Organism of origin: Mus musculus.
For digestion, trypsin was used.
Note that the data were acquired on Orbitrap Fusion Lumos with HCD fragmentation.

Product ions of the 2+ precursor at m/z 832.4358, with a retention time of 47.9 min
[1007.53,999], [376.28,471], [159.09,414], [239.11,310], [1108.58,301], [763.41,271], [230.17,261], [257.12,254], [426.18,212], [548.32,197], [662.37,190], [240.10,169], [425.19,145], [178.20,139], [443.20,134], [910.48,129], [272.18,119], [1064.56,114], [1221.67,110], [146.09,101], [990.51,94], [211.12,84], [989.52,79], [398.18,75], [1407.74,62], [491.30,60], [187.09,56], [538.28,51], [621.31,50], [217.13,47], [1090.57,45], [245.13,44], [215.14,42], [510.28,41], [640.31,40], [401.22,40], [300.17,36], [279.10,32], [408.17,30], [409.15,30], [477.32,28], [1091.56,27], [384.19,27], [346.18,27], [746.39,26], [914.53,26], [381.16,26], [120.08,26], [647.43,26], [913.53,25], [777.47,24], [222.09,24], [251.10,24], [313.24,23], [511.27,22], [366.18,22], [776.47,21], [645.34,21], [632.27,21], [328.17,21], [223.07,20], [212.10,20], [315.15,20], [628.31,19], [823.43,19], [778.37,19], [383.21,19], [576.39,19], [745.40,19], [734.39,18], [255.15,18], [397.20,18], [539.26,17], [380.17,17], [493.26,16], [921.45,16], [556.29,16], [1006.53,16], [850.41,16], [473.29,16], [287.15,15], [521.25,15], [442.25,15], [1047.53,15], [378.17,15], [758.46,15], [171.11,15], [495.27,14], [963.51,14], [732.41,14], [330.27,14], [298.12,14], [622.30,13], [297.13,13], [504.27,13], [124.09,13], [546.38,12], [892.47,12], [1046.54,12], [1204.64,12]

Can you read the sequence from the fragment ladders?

With a charge of 2+, the precursor at m/z 832.4358 amounts to 1662.857 Da as a neutral molecule.

y series | from C-terminus | start H2O + H+ (19.018):
y1 376.28: +357.26 = K(+229.16)
y2 491.30: +115.02 = D
y3 548.32: +57.02 = G
y4 662.37: +114.05 = N
y5 763.41: +101.04 = T
y6 910.48: +147.07 = F
y7 1007.53: +97.05 = P
y8 1108.58: +101.05 = T
y9 1221.67: +113.09 = L/I
y10 1407.74: +186.07 = W
MH+ exceeds the last y ion by 256.12, corresponding to maybe Q + Q

b ions in order from the N-terminus, measured from a proton (1.007):
b2 257.12: +256.11 = maybe Q + Q
b3 443.20: +186.08 = W
b4 556.29: +113.09 = L/I

What the steps support is [256.11 Da]WLTPFTNGDK[TMT6plex]; they leave the rest open. Each L may be isoleucine.

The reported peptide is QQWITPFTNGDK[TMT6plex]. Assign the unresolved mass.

Gap 256.11 -> QQ (256.117)
The whole peptide comes to 1662.857 Da, against 1662.857 measured.

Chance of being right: 0.99
Peak labels:
y7	1007.53
y1	376.28
imm W	159.09
b2-H2O	239.11
y8	1108.58
y5	763.41
whole tag	230.17
b2	257.12
b3-NH3	426.18
y3	548.32
y4	662.37
b2-NH3	240.10
b3-H2O	425.19
b3	443.20
y6	910.48
WI-CO internal	272.18
y9	1221.67
y7-NH3	990.51
y7-H2O	989.52
y10	1407.74
y2	491.30
b4-H2O	538.28
PF-CO internal	217.13
y8-H2O	1090.57
PF internal	245.13
IT internal	215.14
b5-NH3	640.31
WIT internal	401.22
WI internal	300.17
y8-NH3	1091.56
TPF internal	346.18
y5-NH3	746.39
imm F	120.08
y4-NH3	645.34
PFTNGD internal	632.27
TPF-H2O internal	328.17
QW internal	315.15
prec-H2O++	823.43
WIT-H2O internal	383.21
y5-H2O	745.40
b4-NH3	539.26
b4	556.29
y2-H2O	473.29
QW-CO internal	287.15
y7-H2O++	495.27
y7++	504.27
y6-H2O	892.47
y9-NH3	1204.64